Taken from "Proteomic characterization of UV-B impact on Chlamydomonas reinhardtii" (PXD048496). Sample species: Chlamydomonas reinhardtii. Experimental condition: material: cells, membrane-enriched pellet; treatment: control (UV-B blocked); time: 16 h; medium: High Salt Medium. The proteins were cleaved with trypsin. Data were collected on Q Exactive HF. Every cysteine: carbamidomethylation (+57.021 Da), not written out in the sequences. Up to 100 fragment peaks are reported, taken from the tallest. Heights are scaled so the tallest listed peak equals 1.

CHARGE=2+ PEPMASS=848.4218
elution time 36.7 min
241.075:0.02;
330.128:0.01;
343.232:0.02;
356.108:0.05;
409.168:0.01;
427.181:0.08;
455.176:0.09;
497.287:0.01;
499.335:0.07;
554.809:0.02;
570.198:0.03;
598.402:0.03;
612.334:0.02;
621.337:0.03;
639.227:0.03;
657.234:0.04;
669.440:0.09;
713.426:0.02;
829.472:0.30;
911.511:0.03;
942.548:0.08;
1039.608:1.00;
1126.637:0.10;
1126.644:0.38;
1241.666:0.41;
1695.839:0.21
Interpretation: [-17.0265]-QEDVDSPLCAVRPVK - 99%
Formula: C72H118N20O25S
Intensity explained: 85%
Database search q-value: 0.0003
Protein match: ATP synthase gamma chain, chloroplastic (ATPC, P12113)
Species: Chlamydomonas reinhardtii
Order not shown by the fragments: Q1-D3, P13-K15
Annotation: 330.128 = int DVD; 343.232 = y3; 356.108 = b3; 427.181 = a4; 455.176 = b4; 499.335 = y4; 570.198 = b5; 598.402 = y5; 612.334 = y11-18^2; 621.337 = y11^2; 639.227 = b6-18; 657.234 = b6; 669.440 = y6; 829.472 = y7; 942.548 = y8; 1039.608 = y9; 1126.637 = y10; 1241.666 = y11; 1695.839 = precursor